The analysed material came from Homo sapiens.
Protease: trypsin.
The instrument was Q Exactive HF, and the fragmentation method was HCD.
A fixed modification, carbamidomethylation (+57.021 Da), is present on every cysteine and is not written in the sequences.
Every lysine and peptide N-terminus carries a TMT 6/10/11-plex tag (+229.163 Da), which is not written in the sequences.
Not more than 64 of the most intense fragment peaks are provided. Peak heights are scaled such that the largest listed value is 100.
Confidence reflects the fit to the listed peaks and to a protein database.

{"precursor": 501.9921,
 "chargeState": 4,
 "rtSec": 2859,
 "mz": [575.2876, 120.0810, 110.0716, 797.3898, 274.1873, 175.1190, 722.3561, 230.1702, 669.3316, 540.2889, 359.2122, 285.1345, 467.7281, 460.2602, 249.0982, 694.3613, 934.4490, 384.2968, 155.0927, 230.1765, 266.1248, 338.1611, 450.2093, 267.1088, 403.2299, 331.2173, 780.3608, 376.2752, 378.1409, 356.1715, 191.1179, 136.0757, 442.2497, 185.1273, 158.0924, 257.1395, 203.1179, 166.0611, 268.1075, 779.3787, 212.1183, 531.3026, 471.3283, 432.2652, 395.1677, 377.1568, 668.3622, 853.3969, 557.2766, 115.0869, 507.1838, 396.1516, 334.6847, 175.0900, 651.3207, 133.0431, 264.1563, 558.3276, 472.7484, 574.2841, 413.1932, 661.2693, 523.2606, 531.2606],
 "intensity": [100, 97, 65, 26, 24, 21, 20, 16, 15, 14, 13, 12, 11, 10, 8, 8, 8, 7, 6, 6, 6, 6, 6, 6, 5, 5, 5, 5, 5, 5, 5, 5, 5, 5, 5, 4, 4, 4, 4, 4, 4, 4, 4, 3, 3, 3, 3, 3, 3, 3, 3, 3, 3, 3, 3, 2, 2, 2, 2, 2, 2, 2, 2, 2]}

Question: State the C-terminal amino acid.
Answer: R, arginine.

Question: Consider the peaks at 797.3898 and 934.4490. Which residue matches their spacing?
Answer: The interval measures 137.0592 and matches histidine (H), residue mass 137.0589.

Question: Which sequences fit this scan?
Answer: ETDFMAFHQEHEVR
Certainty: 99%
Other possibilities: none

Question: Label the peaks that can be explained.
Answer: y1 (175.12), y2 (274.19), y3 (403.23), y4 (540.29), y5 (669.33), y6 (797.39), y7 (934.45), y7 2+ (467.73), b1 (359.21), b2 (460.26), b3 (575.29), b4 (722.36), b5 (853.40), y1-NH3 (158.09), y4-NH3 (523.26), y5-H2O (651.32), y6-H2O (779.38), y6-NH3 (780.36), b2-H2O (442.25), b3-H2O (557.28), a1 (331.22), a2 (432.27), a4 (694.36), internal EH-H2O (249.10), internal FH-CO (257.14), internal HQ (266.12), internal EH (267.11), internal FH (285.13), internal AFH (356.17), internal HQE-H2O (377.16), internal EHE-H2O (378.14), internal HQE (395.17), internal EHE (396.15), internal FHQ (413.19), immonium H (110.07), immonium F (120.08), cleaved tag (230.17)

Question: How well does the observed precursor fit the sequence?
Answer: Taking 501.9913 as the calculated m/z, the error equals +1.5 ppm.

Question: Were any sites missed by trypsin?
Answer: Zero.

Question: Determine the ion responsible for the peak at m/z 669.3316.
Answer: Ion: y5. m/z: 669.3316. Corresponds to the last 5 residues (EHEVR), charge 1+.

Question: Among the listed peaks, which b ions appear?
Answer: b1, b2, b3, b4 and b5.